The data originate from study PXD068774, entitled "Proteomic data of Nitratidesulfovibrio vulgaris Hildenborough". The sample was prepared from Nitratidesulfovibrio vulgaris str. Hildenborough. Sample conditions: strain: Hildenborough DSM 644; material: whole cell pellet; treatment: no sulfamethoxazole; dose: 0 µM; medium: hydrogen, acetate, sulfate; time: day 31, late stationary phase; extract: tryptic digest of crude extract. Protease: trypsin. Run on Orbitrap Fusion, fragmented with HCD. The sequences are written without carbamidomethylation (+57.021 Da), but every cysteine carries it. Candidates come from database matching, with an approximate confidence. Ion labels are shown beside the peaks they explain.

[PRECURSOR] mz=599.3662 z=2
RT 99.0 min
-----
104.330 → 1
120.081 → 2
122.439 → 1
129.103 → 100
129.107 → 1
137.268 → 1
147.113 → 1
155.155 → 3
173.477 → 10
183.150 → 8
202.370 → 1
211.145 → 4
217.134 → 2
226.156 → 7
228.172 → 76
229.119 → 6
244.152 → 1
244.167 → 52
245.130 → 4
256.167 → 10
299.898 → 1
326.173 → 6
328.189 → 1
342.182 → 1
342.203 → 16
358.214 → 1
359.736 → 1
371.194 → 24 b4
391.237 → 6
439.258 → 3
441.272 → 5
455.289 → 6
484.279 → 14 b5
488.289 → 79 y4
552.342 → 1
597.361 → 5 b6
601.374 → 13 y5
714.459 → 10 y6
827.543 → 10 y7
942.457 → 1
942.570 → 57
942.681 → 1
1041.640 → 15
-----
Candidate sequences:
* GIAEIIIGKQR - highly likely
Mods: none
Elemental formula: C53H96N16O15
Bond coverage: 4 of 10
Protein's organism: Nitratidesulfovibrio vulgaris
Precursor neutral mass: 1196.718 Da
Residues the ladder does not order: G1-E4, G8-R11